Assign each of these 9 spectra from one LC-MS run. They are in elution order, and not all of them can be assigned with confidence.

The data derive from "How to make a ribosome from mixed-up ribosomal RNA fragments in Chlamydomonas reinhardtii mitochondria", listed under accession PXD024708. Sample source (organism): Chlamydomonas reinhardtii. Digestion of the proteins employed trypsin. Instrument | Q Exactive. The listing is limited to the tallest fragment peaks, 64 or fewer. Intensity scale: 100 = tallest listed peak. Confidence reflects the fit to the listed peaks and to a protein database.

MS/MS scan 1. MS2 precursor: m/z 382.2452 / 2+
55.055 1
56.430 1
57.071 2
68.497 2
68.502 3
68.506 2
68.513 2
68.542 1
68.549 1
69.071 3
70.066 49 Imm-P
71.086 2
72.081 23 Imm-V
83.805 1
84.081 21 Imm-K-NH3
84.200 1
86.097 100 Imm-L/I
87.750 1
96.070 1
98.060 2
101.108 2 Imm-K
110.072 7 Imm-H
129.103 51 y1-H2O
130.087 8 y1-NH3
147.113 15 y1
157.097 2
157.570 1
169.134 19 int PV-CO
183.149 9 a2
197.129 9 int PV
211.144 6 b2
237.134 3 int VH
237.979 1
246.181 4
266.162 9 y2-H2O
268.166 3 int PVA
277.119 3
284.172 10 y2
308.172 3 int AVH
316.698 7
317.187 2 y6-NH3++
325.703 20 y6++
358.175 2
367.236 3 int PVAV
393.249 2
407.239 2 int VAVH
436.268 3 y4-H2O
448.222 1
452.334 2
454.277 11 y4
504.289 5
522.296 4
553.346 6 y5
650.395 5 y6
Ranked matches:
- LPVAVHK (80%)
- something unlisted (20%)

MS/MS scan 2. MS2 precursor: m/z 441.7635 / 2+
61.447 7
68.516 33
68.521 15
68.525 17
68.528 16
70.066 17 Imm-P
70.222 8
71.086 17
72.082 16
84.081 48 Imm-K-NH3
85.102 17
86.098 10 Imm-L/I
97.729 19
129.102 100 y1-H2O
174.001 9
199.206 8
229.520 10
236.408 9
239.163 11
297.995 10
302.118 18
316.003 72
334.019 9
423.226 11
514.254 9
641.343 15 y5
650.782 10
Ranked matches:
- KLPPNWK (55%)
- something unlisted (45%)

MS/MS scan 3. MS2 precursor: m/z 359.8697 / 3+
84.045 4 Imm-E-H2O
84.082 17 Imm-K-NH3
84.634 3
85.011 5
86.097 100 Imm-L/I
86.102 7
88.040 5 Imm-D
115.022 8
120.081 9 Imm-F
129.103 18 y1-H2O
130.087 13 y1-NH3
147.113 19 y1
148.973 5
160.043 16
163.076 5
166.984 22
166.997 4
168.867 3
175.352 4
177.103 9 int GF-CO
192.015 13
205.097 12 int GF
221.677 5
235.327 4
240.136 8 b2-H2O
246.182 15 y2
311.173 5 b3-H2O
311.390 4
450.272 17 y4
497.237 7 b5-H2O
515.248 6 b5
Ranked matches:
- EKAADIGFVK (90%)

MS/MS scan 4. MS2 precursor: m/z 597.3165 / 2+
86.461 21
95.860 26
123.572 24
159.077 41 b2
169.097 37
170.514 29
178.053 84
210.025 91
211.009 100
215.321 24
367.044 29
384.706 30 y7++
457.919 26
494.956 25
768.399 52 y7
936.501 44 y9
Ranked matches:
- SAVPAPGEVPNR (75%)
- something unlisted (25%)

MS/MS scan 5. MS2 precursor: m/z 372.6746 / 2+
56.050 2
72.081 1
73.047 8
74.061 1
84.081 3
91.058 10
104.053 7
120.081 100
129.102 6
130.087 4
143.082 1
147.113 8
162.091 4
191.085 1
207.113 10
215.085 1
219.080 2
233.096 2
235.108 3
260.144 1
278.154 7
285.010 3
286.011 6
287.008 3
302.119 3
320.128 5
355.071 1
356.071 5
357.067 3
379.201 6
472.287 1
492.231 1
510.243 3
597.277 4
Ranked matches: none found

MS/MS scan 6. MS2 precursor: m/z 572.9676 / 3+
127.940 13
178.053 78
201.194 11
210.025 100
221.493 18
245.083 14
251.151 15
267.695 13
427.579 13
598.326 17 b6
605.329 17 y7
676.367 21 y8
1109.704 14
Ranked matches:
- ERAAAVEAATAAAASSAAK (60%)
- something unlisted (40%)

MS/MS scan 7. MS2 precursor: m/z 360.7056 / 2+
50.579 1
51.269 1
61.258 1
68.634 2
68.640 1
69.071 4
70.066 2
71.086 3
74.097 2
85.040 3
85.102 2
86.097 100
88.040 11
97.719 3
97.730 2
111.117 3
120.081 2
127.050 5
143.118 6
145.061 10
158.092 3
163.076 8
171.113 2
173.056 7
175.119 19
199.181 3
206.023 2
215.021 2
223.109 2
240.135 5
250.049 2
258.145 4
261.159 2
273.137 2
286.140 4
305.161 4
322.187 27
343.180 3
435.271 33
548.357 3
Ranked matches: unknown

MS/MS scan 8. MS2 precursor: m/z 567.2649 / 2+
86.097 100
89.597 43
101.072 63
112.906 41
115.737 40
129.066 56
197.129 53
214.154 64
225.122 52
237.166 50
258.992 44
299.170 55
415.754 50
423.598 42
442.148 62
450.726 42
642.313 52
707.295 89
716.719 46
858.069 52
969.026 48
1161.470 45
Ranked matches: no peptide assigned

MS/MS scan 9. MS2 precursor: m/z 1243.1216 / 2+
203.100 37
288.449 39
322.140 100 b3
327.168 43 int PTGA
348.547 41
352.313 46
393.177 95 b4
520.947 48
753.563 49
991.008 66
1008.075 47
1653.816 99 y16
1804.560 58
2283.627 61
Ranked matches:
- SYAALPTGAPSPSDAPVNLAFGPER (60%)
- something unlisted (40%)